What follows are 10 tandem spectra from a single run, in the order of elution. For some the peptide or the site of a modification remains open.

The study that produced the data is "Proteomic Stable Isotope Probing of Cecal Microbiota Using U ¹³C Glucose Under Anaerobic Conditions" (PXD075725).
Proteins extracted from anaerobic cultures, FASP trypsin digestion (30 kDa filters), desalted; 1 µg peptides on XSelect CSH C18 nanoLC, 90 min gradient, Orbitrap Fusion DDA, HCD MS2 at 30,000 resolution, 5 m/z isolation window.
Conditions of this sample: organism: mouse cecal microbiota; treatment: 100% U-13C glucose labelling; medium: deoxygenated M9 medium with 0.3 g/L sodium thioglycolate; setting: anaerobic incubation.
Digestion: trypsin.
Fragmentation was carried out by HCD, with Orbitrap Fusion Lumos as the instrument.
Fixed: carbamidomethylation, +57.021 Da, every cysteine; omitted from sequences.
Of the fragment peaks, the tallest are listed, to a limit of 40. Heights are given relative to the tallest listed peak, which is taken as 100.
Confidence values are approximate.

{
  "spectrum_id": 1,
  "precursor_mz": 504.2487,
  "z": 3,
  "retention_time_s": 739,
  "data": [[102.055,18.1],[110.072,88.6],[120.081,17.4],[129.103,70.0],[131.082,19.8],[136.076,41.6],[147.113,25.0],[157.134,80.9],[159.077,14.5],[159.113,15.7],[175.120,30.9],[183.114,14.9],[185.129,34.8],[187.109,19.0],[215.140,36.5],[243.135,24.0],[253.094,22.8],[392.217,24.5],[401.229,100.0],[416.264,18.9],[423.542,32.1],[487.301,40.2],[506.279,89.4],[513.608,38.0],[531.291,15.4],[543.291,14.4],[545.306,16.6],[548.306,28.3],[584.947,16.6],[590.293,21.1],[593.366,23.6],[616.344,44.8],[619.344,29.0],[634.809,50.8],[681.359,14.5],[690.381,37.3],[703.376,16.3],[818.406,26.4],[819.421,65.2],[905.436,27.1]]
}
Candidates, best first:
1. IEPGKDVEEAHMR | 0.60
Peak assignments: {"102.055": "immonium E", "110.072": "immonium H", "175.120": "y1", "215.140": "a2", "243.135": "b2", "423.542": "y11+++", "634.809": "y11++"}

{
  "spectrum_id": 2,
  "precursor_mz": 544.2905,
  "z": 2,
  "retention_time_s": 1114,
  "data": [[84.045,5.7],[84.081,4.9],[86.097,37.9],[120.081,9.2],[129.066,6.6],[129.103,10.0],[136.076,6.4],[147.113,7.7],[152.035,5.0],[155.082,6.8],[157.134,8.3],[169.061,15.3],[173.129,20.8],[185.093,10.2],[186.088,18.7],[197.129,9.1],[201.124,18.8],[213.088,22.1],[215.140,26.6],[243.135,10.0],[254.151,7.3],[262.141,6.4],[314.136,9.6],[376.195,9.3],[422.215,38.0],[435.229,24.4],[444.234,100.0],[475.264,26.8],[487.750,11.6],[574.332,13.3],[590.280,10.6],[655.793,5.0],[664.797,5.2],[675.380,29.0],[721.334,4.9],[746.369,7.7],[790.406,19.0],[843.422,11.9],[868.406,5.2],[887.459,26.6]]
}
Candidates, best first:
1. ISPDTVVNSR | 0.99
Peak assignments: {"86.097": "immonium L/I", "173.129": "a2", "185.093": "SP internal", "201.124": "b2", "213.088": "PD internal", "314.136": "PDT internal", "376.195": "y3", "435.229": "y8-H2O++", "444.234": "y8++", "475.264": "y4", "487.750": "y9++", "574.332": "y5", "675.380": "y6", "790.406": "y7", "887.459": "y8"}

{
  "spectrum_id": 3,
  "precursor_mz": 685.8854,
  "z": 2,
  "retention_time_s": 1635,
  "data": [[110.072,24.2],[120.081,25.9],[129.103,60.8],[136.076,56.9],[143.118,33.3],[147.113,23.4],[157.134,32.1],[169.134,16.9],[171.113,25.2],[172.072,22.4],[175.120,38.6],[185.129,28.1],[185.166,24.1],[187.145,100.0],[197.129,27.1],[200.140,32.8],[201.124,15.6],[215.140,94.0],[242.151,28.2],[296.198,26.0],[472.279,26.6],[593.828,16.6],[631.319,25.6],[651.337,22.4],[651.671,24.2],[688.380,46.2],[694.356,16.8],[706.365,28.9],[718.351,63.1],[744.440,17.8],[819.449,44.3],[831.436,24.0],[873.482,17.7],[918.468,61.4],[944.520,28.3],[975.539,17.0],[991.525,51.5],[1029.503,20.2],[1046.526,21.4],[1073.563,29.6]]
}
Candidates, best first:
1. ALIEAELEAQKR | 0.99
Peak assignments: {"157.134": "a2", "175.120": "y1", "185.129": "b2", "593.828": "y10++", "744.440": "y6", "873.482": "y7", "944.520": "y8", "1073.563": "y9"}

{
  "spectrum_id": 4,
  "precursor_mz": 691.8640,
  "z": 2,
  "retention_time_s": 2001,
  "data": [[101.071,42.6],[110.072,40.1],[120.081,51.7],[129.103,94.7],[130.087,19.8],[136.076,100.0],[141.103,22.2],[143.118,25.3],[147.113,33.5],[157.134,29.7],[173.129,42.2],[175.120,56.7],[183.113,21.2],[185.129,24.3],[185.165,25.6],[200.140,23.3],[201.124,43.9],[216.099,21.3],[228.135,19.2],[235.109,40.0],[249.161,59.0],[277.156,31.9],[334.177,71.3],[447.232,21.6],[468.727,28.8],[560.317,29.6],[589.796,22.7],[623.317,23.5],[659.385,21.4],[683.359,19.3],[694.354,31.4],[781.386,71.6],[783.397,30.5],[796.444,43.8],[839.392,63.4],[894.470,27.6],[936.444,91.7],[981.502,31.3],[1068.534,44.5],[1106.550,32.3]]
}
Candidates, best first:
1. EALCIHVLGGTGR | 0.90
Peak assignments: {"110.072": "immonium H", "175.120": "y1", "447.232": "y5", "560.317": "y6", "659.385": "y7", "683.359": "precursor-NH3++", "796.444": "y8"}
Another precursor seems to contribute: LAQSSLSAATFER (2+), giving b2 185.129, y5 623.317, y6 694.354, y7 781.386, y8 894.470, y9 981.502, y10 1068.534

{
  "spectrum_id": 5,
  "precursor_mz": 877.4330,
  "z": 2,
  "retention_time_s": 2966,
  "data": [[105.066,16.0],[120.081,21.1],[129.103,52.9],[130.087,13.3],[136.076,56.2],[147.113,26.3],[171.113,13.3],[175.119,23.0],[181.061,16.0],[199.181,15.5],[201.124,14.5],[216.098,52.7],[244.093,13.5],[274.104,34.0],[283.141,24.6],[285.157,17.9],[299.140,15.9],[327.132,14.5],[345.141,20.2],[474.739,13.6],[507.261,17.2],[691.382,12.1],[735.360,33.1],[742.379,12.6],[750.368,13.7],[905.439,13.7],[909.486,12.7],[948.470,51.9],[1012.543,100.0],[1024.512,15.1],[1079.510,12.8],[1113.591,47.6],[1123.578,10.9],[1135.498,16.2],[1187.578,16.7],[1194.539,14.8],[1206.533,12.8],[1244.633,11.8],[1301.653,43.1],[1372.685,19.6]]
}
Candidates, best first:
1. LGNPGQYDAFAINM[Oxidation]VK | 0.99
Peak assignments: {"120.081": "immonium F", "129.103": "y1-H2O", "130.087": "y1-NH3", "136.076": "immonium Y", "147.113": "y1", "171.113": "b2", "283.141": "PGQ internal", "285.157": "b3", "507.261": "y4", "691.382": "y6", "735.360": "y13++", "909.486": "y8", "1024.512": "y9", "1123.578": "y10-CH4SO", "1187.578": "y10"}
Another precursor seems to contribute: SQESNADDYGYDFLK (2+), giving b2 216.098, b3 345.141, y6 742.379, y7 905.439, y9 1135.498, y10 1206.533

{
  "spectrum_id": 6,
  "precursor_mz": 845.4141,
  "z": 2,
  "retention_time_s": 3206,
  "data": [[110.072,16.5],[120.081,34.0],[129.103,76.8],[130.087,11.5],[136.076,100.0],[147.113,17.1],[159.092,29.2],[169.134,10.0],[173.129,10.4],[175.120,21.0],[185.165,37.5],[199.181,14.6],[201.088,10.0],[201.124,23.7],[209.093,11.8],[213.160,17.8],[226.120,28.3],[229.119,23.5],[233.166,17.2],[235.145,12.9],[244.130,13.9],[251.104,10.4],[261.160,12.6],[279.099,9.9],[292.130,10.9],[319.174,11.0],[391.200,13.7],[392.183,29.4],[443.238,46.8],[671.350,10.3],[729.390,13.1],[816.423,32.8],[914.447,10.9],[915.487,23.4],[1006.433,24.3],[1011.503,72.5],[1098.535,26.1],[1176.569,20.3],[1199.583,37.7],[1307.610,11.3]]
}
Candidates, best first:
1. IDYVTSPGWIDGPGGR | 0.99
Peak assignments: {"136.076": "immonium Y", "159.092": "immonium W", "175.120": "y1", "201.124": "a2", "229.119": "b2", "251.104": "DY-CO internal", "279.099": "DY internal", "392.183": "b3", "443.238": "y5", "671.350": "y7", "914.447": "y9", "1011.503": "y10", "1098.535": "y11", "1199.583": "y12"}

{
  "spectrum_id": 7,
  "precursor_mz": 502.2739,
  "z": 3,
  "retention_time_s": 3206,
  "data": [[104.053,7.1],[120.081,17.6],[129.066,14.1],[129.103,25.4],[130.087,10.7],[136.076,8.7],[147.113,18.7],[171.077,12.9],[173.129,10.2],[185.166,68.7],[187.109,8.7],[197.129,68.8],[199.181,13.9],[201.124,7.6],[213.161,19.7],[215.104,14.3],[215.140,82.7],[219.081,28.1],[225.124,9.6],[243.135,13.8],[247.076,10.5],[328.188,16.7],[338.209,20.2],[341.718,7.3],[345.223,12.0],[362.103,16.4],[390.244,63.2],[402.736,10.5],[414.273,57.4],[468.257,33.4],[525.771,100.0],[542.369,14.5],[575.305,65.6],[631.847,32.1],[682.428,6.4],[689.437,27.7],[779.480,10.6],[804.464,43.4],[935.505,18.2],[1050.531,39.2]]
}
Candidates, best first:
1. EILVDMDFKPGIK | 0.99
Peak assignments: {"104.053": "immonium M", "120.081": "immonium F", "129.103": "y1-H2O", "130.087": "y1-NH3", "147.113": "y1", "185.166": "LV-CO internal", "187.109": "VD-CO internal", "213.161": "LV internal", "215.104": "VD internal", "215.140": "a2", "219.081": "DM-CO internal", "225.124": "b2-H2O", "243.135": "b2", "247.076": "DM internal", "328.188": "LVD internal", "338.209": "b3-H2O", "345.223": "y6++", "362.103": "DMD internal", "402.736": "y7++", "414.273": "y4", "468.257": "y8++", "525.771": "y9++", "542.369": "y5", "575.305": "y10++", "631.847": "y11++", "689.437": "y6", "804.464": "y7", "935.505": "y8", "1050.531": "y9"}

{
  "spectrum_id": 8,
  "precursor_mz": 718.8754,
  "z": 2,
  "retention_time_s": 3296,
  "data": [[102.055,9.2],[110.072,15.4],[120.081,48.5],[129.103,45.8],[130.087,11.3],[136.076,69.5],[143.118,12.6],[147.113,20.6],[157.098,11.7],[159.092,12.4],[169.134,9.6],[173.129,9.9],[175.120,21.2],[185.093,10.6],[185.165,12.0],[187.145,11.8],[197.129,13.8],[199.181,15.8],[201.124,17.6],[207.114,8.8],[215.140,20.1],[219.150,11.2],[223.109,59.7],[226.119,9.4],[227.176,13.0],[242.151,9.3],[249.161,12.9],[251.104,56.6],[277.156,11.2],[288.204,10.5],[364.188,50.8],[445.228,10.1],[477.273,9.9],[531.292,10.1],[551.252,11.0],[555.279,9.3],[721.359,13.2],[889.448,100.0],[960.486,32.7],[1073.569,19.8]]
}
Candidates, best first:
1. SYILAPAGLTDGMK | 0.99
Peak assignments: {"129.103": "y1-H2O", "130.087": "y1-NH3", "136.076": "immonium Y", "147.113": "y1", "187.145": "LT-CO internal", "197.129": "LT-H2O internal", "199.181": "IL-CO internal", "215.140": "LT internal", "223.109": "a2", "226.119": "PAG internal", "227.176": "IL internal", "242.151": "AGL internal", "249.161": "YI-CO internal", "251.104": "b2", "277.156": "YI internal", "364.188": "b3", "445.228": "y9++", "477.273": "b4", "551.252": "y5", "555.279": "PAGLTD internal", "721.359": "y7", "889.448": "y9", "960.486": "y10", "1073.569": "y11"}

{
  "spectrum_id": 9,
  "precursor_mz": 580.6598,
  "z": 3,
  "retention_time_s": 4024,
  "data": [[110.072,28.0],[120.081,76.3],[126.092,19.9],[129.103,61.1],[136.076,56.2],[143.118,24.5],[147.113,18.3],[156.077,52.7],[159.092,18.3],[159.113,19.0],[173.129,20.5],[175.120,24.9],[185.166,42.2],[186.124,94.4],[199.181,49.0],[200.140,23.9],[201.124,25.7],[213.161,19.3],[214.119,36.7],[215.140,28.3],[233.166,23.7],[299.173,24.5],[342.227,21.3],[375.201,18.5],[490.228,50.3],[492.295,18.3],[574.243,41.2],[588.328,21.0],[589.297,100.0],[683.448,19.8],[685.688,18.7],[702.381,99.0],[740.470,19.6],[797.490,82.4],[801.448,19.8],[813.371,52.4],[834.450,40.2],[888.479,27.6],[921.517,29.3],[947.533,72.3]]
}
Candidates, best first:
1. VAQVLNGGLSVIVDEAR | 0.99
Peak assignments: {"143.118": "a2", "175.120": "y1", "299.173": "b3", "375.201": "y3", "490.228": "y4", "589.297": "y5", "702.381": "y6", "801.448": "y7", "888.479": "y8", "921.517": "b10-H2O"}

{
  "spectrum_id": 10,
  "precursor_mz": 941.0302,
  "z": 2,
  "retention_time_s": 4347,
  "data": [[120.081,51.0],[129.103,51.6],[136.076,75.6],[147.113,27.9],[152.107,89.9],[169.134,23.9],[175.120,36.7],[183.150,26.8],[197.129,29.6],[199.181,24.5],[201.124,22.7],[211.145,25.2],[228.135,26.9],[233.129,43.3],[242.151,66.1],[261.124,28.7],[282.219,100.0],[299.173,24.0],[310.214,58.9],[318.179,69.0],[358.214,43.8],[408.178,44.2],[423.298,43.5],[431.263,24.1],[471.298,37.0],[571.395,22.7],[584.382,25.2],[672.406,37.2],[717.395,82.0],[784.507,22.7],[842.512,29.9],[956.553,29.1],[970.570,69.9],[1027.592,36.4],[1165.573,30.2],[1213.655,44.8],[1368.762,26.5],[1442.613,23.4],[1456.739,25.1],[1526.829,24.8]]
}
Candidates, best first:
1. GALIGTGGGGAVGAGIGALIGGGK | 0.90
Peak assignments: {"129.103": "y1-H2O", "147.113": "y1", "228.135": "GAV internal", "242.151": "b3", "299.173": "AVGA internal", "318.179": "y4", "431.263": "y5", "672.406": "y8", "842.512": "y10", "970.570": "y12", "1368.762": "y18", "1526.829": "y20"}